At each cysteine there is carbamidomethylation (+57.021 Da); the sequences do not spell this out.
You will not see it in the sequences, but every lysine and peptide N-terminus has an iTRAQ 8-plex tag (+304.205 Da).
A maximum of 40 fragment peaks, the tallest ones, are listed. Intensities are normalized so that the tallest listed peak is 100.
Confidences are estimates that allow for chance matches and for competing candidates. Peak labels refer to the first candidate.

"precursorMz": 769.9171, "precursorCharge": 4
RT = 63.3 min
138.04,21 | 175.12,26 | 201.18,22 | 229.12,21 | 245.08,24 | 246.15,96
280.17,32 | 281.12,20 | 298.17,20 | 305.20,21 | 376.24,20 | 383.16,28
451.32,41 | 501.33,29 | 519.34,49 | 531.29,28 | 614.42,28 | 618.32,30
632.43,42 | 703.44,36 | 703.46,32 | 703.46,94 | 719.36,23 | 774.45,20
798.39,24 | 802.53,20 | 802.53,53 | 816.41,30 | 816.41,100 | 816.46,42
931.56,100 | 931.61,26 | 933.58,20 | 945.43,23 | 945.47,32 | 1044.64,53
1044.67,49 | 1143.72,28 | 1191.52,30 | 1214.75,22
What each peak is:
931.56	b6
816.41	y8
246.15	y2
703.46	b4
802.53	b5
1044.67	b7
519.34	b2
632.43	b3
945.47	y9
618.32	y6
1191.52	y11
501.33	b2-18
614.42	b3-18
531.29	y5
1143.72	b8
175.12	y1
798.39	y8-18
719.36	y7
1214.75	b9
229.12	y4-17^2
Leading candidate: LTIAVELVANPSIIFMDEPTSGLDAR (99%)
Modifications: only the fixed ones
Chemical formula: C130[13C]7H226N33[15N]O43S
Error: -2.5 ppm
Explained intensity: 62%
Observed mass: 3075.639 Da
Order taken from the database: L1-T2, N10-F15, M16-D17, G22-D24

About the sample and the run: The sample under study is from Arachis hypogaea. Enzyme used for proteolysis: trypsin. Mass spectrometer used: TripleTOF 5600.